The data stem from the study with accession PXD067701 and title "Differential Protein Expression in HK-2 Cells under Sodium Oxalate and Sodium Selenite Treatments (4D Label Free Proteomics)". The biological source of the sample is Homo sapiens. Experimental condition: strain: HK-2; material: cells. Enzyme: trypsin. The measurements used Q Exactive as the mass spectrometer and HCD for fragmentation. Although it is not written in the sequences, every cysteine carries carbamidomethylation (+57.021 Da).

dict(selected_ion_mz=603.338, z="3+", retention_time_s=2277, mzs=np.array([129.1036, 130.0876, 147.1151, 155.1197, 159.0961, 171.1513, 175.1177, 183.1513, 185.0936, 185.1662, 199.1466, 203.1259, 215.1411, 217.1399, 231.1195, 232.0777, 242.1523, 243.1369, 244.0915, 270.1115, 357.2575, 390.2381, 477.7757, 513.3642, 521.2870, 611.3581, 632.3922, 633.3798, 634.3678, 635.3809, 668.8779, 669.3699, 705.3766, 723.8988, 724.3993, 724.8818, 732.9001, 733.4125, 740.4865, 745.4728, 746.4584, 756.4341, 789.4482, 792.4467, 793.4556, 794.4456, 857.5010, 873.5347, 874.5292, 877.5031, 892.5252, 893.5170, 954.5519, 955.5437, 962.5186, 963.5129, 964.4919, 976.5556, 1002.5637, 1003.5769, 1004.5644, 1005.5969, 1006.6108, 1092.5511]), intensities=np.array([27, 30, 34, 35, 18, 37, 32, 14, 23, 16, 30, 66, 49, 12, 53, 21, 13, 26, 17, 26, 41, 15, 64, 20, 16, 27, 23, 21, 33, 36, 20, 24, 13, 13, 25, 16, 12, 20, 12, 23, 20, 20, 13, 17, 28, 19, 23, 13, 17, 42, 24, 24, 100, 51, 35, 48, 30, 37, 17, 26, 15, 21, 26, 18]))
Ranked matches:
1) VMIQDGPLPTGADKPLR	0.99
Chemical formula: C79H134N22O24S; Intensity explained: 31%; Cleavages seen: 9 of 16; Protein's organism: Homo sapiens; Peptide ends: one end was not made by the enzyme; Order not shown by the fragments: V1-M2, G6-L8, G11-D13, K14-L16
Annotated peaks:
y1	175.1177
y4	513.3642
y7	756.4341
y8	857.5010
y9	954.5519
y9^2	477.7757
y12^2	611.3581
y13^2	668.8779
y14^2	732.9001
y15^2	789.4482
b2	231.1195
y14-18^2	723.8988
y14-17^2	724.3993
b11-17	1092.5511
a2	203.1259
DGP internal	270.1115